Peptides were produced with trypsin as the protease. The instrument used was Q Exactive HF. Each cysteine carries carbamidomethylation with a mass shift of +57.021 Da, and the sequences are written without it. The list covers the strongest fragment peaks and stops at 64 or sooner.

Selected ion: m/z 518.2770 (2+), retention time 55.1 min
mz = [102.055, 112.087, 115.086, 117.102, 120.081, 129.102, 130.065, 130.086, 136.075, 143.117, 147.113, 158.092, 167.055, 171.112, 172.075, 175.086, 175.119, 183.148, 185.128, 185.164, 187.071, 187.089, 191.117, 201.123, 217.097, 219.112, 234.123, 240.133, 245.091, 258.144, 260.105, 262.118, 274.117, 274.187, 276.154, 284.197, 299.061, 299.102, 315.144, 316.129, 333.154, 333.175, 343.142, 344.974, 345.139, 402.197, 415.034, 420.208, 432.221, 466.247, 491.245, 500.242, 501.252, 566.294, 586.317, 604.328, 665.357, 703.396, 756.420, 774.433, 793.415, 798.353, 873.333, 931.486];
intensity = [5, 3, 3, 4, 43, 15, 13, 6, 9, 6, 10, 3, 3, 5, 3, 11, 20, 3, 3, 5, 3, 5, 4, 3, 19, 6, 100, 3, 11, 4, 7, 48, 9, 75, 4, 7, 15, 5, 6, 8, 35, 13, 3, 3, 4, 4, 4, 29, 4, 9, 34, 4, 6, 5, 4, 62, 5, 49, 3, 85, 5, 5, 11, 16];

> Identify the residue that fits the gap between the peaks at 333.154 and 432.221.
Subtraction gives 99.067, which matches the residue mass of valine (V) (99.068).

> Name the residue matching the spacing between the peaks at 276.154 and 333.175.
It works out to 57.021, which fits glycine (G) (residue mass 57.021).

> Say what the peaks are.
y1 +K 147.113, y2 +E 276.154, y3 +G 333.175, y4 +S 420.208, y5 +A 491.245, y6 +L 604.328, y7 +V 703.396, y8 +A 774.433, b2 +NF 262.118, b3 +A 333.154, b4 +V 432.221, y1-H2O 129.102, y1-NH3 130.086, y2-H2O 258.144, y4-H2O 402.197, y6-H2O 586.317, y8-H2O 756.420, b2-NH3 245.091, b3-H2O 315.144, b3-NH3 316.129, a2 234.123, int AV-CO 143.117, int AV 171.112, int LA 185.128, int GE 187.071, int FA-CO 191.117, int FA 219.112, int AVL 284.197, int ASGE 345.139, imm(E) 102.055, imm(F) 120.081

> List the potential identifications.
NFAVLASGEK
Certainty: 0.99

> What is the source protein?
Peptidyl-prolyl cis-trans isomerase (PPIB, A0A2B4T1D4), residues 75 to 84.

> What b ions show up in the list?
b2, b3 and b4.

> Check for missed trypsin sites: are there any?
No.